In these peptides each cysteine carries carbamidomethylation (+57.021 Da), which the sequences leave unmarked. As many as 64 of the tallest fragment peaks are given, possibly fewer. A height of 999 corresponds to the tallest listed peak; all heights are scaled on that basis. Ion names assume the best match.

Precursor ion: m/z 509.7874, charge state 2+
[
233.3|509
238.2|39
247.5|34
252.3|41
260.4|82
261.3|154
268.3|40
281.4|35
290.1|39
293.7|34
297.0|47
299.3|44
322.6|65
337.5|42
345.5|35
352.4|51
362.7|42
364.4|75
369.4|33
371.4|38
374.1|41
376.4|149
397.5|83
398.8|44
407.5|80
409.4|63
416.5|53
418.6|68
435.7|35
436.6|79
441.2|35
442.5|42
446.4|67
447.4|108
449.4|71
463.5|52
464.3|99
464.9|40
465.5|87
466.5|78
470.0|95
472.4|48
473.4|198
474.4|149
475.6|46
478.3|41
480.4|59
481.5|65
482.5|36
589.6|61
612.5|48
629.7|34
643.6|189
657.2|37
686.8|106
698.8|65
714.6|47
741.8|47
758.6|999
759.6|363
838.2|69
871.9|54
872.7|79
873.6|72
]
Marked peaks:
  260.4 y2+ +LK
  397.5 y3+ +H
  643.6 y5+ +FV
  758.6 y6+ +D
  261.3 b2+ +FI
  376.4 b3+ +D
  872.7 b7+
  233.3 a2+
Candidates:
1) FIDFVHLK (very high, 98%)
Calculated monoisotopic mass: 1017.5648 Da
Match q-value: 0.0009
Protein's organism: Drosophila melanogaster
Neutral mass: 1017.560 Da
Cleavage: one end was not made by the enzyme
Residues whose order the peaks leave open: F1-I2, F4-V5

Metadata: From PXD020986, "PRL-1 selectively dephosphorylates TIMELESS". The sample was sourced from Drosophila melanogaster. S2 cells transfected with kinases, tagged TIM/PER and PRL-1 or PRL-1 dsRNA; copper induction, MG132 and cycloheximide; immunoprecipitation, SDS-PAGE band excision, in-gel digestion; LTQ Orbitrap Elite phosphosite identification (Proteome Discoverer msf results). Experimental condition: strain: S2; material: cells, immunoprecipitated gel band. Protease used: trypsin. Fragment spectra were generated by CID and measured on LTQ Orbitrap Elite. Fragment tolerance: 0.5 m/z.